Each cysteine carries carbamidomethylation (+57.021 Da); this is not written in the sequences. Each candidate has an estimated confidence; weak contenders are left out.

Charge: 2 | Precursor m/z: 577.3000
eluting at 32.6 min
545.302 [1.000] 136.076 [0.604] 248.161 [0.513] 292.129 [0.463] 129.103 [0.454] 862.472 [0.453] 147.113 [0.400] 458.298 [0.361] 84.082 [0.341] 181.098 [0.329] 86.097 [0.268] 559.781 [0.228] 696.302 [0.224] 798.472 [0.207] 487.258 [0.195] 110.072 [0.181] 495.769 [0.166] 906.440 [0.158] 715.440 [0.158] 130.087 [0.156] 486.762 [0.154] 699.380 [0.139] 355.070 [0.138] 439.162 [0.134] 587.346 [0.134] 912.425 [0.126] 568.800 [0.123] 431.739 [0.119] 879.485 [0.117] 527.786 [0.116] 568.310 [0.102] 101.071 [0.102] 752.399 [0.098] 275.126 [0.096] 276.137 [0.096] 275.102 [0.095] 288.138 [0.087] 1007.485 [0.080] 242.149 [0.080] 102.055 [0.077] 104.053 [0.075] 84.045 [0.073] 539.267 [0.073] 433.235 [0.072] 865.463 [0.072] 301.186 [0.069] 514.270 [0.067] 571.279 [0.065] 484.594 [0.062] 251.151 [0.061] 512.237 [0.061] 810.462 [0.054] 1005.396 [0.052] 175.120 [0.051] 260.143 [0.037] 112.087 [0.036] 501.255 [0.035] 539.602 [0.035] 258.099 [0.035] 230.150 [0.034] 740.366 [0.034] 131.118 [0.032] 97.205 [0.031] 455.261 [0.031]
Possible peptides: {"YQM(ox)KEPITK": "99%"}
Mods: oxidation on M3
Elemental formula: C51H84N12O16S
Theoretical neutral mass: 1152.5849 Da
Precursor mass error: +0.5 ppm
Cleavages seen: 7 of 8
Neutral mass: 1152.585 Da
Residues whose order the peaks leave open: P6-I7
Peak labels: Imm-E-H2O (84.045); Imm-K-NH3 (84.082); Imm-L/I (86.097); Imm-Q (101.071); Imm-E (102.055); Imm-M (104.053); y1-H2O (129.103); y1-NH3 (130.087); Imm-Y (136.076); y1 (147.113); y2-H2O (230.150); y2 (248.161); b2-NH3 (275.102); b4-H2O++ (275.126); internal M(ox)K (276.137); b2 (292.129); y7++ (431.739); b3 (439.162); y4 (458.298); y8-H2O++ (486.762); y8-NH3++ (487.258); y8++ (495.769); p-CH4SO++ (545.302); y5 (587.346); b5 (696.302); y6 (715.440); y7-CH4SO (798.472); y7 (862.472); b7 (906.440); b8 (1007.485)

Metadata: Organism(s): Homo sapiens. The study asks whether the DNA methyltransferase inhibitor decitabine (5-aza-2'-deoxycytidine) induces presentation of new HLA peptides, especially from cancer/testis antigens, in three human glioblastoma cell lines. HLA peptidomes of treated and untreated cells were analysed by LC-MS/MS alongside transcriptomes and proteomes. Recorded for this sample: material: glioblastoma cell line cells. Ion dissociation was performed by HCD.